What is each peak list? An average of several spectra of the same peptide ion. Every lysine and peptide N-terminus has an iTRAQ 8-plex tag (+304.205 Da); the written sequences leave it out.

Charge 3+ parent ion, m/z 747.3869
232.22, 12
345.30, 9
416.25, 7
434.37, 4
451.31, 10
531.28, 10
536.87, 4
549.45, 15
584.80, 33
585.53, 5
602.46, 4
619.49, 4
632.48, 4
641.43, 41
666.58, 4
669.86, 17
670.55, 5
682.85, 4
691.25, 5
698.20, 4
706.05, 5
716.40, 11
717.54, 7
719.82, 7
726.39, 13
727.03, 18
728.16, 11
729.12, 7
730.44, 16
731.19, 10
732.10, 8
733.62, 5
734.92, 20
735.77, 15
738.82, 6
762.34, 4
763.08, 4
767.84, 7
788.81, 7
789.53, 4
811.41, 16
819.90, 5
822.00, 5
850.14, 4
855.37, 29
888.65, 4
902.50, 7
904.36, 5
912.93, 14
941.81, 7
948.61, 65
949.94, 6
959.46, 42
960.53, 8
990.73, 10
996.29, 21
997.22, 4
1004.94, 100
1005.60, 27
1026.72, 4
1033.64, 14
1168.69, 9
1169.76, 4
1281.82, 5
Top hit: ETYLSQAALGDANADAIGR [confident]
Mods: only the fixed ones
Share of listed intensity explained: 65%
Bond coverage: 13 of 18
From protein: Ribulose bisphosphate carboxylase/oxygenase activase, chloroplastic (RCA, P10896)
Order taken from the database: T2-L4, S5-A7, D11-A12
Explained peaks: 232.22: y2, 345.30: y3, 416.25: y4, 531.28: y5, 602.46: y6, 716.40: y7, 902.50: y9, 959.46: y10, 536.87: y11²⁺, 434.37: b1, 811.41: b4, 549.45: b7²⁺, 1168.69: b8, 584.80: b8²⁺, 1281.82: b9, 641.43: b9²⁺, 669.86: b10²⁺, 819.90: b13²⁺, 855.37: b14²⁺, 912.93: b15²⁺, 948.61: b16²⁺, 1004.94: b17²⁺, 1033.64: b18²⁺, 632.48: b9-H2O²⁺, 996.29: b17-H2O²⁺, 717.54: y7 isotope, 960.53: y10 isotope, 1169.76: b8 isotope

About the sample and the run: The sample was taken from Arabidopsis thaliana. Which fragmentation method? CID. Fragment masses are of low resolution, good to about 0.5 m/z.